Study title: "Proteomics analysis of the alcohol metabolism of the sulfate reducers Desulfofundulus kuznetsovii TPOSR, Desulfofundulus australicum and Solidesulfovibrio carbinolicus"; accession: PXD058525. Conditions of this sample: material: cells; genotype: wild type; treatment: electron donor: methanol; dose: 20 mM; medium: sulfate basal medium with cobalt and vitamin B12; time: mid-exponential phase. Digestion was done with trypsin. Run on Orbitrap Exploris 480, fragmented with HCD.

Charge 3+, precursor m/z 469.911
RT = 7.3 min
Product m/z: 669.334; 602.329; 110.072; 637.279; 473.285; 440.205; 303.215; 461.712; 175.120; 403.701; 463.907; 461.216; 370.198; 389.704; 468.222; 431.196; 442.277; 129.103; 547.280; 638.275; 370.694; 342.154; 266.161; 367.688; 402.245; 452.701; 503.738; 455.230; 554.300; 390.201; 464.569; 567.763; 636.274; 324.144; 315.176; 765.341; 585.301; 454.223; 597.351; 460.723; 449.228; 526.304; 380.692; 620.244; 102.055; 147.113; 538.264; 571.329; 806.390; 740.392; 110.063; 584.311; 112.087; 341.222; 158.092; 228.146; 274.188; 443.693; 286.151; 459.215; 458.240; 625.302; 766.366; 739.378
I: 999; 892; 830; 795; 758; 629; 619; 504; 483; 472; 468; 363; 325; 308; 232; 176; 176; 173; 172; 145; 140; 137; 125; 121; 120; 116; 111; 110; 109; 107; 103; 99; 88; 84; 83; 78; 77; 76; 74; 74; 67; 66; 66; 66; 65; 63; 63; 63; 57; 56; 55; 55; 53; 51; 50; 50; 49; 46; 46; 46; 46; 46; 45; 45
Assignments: 102.06 [immonium E], 110.07 [immonium H], 112.09 [immonium R-NH3], 158.09 [b3 2+], 175.12 [y1], 274.19 [y2], 315.18 [b3], 370.20 [y6 2+], 402.25 [y3], 403.70 [b8 2+], 454.22 [y8-H2O 2+], 459.22 [b9-H2O 2+], 463.91 [precursor-H2O 3+], 468.22 [b9 2+], 473.29 [y4], 503.74 [b10 2+], 538.26 [y10-H2O 2+], 547.28 [y10 2+], 554.30 [b6], 567.76 [b11 2+], 584.31 [y5-H2O], 585.30 [y5-NH3], 602.33 [y5], 669.33 [b7], 739.38 [y6], 806.39 [b8]
Best hit: TGRPAADHEAQVR
Probability: 0.99
Chemical formula: C57H94N22O20; Calculated monoisotopic mass: 1406.7015 Da; Share of listed intensity explained: 53%; Cleavages seen: 8 of 12; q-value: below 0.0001; Precursor neutral mass: 1406.711 Da; Order not fixed by the main ion series: T1-R3, P4-A6